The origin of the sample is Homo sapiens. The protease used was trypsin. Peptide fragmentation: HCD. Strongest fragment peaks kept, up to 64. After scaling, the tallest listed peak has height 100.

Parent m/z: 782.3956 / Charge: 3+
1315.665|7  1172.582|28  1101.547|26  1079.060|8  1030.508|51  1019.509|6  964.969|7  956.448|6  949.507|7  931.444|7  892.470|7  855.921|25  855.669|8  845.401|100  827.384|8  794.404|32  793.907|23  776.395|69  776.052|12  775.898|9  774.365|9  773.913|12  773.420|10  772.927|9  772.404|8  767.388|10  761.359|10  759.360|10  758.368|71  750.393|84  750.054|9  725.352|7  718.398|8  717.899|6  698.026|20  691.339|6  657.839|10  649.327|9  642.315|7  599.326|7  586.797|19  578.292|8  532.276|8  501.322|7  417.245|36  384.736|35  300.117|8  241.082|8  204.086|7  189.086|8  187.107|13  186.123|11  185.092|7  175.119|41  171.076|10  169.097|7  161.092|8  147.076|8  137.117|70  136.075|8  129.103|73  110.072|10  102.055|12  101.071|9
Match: STEEARKELQAAGKSPEDLER as its M+1 isotope (90%)
Mods: none | Theoretical neutral mass: 2343.1666 Da | Organism: Homo sapiens | Precursor neutral mass: 2344.165 Da (M+1 peak) | Order taken from the database: S1-T2, A5-E8, L9-Q10, G13-K14, P16-E17, L19-E20
Ion assignments: 845.401 -> y(7); 750.393 -> b(14)^2; 758.368 -> y(6); 776.395 -> p-NH3^3; 1030.508 -> y(9); 175.119 -> y(1); 417.245 -> y(3); 794.404 -> b(15)^2 13C; 1172.582 -> b(10); 1101.547 -> y(10); 793.907 -> b(15)^2; 586.797 -> b(10)^2; 776.052 -> p-H2O^3; 102.055 -> immonium E; 186.123 -> int GK; 657.839 -> b(12)^2; 171.076 -> b(2)-H2O; 101.071 -> immonium Q; 649.327 -> b(12)-NH3^2; 827.384 -> y(7)-H2O; 189.086 -> b(2); 532.276 -> y(4); 300.117 -> b(3)-H2O; 578.292 -> b(10)-NH3^2; 161.092 -> a(2); 642.315 -> y(12)-NH3^2; 949.507 -> y(17)^2; 185.092 -> int SP; 931.444 -> b(8)